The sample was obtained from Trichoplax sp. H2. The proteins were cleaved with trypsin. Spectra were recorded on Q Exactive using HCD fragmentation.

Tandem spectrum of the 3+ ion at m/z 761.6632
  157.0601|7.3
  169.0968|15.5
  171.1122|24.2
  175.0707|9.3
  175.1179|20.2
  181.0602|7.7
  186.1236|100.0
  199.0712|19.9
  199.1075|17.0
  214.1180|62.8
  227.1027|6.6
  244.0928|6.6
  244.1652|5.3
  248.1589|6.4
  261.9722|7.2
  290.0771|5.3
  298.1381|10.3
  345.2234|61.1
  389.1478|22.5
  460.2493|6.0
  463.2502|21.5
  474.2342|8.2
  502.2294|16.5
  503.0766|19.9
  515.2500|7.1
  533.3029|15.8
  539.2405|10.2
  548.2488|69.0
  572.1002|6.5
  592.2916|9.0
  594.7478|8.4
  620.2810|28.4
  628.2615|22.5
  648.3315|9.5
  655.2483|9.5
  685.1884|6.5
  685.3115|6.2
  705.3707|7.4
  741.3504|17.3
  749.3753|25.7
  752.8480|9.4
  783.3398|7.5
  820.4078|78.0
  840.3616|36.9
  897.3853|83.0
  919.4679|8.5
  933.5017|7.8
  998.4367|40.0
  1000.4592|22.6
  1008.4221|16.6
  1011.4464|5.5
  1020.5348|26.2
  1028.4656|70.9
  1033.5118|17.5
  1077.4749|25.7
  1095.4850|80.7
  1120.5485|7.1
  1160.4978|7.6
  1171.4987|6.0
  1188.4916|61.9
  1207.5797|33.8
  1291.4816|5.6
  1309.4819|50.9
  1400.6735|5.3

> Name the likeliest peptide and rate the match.
SSSPRPEGTEC[+57.0215]PTGGYC[+57.0215]DGLR (confident, 99%)

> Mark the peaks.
{"b(2)-H2O": 157.06, "int. GL": 171.11, "b(2)": 175.07, "y(1)": 175.12, "int. PT": 199.11, "int. PE": 227.10, "b(3)-H2O": 244.09, "int. EC[+57.0215]": 290.08, "y(3)": 345.22, "y(4)": 460.25, "b(5)": 515.25, "y(10)-H2O 2+": 539.24, "y(10) 2+": 548.25, "b(11) 2+": 594.75, "y(5)": 620.28, "y(11) 2+": 628.26, "b(7)": 741.35, "y(6)": 783.34, "y(7)": 840.36, "y(8)": 897.39, "y(9)": 998.44, "y(18) 2+": 1011.45, "b(10)": 1028.47, "y(10)-H2O": 1077.47, "y(10)": 1095.49, "a(11)": 1160.50, "b(11)": 1188.49}